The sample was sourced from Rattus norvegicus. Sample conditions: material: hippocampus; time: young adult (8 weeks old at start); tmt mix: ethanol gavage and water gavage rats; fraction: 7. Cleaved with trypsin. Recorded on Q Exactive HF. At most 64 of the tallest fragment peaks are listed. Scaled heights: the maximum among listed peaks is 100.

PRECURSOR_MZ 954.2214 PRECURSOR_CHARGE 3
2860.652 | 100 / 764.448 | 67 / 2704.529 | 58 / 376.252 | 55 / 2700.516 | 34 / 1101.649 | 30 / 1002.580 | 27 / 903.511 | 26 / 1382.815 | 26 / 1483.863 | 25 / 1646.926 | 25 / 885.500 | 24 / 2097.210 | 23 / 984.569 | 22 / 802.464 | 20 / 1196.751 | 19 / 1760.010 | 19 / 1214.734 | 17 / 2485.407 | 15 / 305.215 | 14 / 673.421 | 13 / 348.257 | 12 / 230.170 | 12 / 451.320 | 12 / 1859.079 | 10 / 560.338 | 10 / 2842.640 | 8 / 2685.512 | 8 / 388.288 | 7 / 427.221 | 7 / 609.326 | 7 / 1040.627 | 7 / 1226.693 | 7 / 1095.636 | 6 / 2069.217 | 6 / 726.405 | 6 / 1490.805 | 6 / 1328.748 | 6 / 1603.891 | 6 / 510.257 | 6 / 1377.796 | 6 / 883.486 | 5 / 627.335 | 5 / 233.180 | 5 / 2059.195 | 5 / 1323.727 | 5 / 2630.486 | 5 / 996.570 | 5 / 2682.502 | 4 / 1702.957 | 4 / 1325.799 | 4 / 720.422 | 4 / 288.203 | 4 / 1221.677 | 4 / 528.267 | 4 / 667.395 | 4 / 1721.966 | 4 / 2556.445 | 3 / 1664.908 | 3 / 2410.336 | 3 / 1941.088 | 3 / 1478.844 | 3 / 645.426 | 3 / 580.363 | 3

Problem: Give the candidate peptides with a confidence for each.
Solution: (tmtpro)-APSIETVVLYTGEK(tmtpro)PSEK(tmtpro)
Probability correct: 99%

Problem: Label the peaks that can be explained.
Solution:
305.215 → intact tag
348.257 → a1
376.252 → b1
427.221 → internal PSIE
451.320 → y1
528.267 → internal PSIET
560.338 → b3
580.363 → y2
627.335 → internal PSIETV
645.426 → a4
667.395 → y3
673.421 → b4
720.422 → internal TGEK(tmtpro)
764.448 → y4
802.464 → b5
885.500 → b6-H2O
903.511 → b6
984.569 → b7-H2O
1002.580 → b7
1101.649 → b8
1196.751 → y5
1214.734 → b9
1325.799 → y6
1377.796 → b10
1382.815 → y7
1478.844 → b11
1483.863 → y8
1646.926 → y9
1664.908 → b13
1760.010 → y10
1859.079 → y11
2059.195 → y13
2069.217 → a14
2097.210 → b14
2410.336 → b17
2485.407 → y17
2860.652 → parent

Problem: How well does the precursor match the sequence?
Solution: Compared with the calculated m/z (954.2211), the error amounts to +0.3 ppm.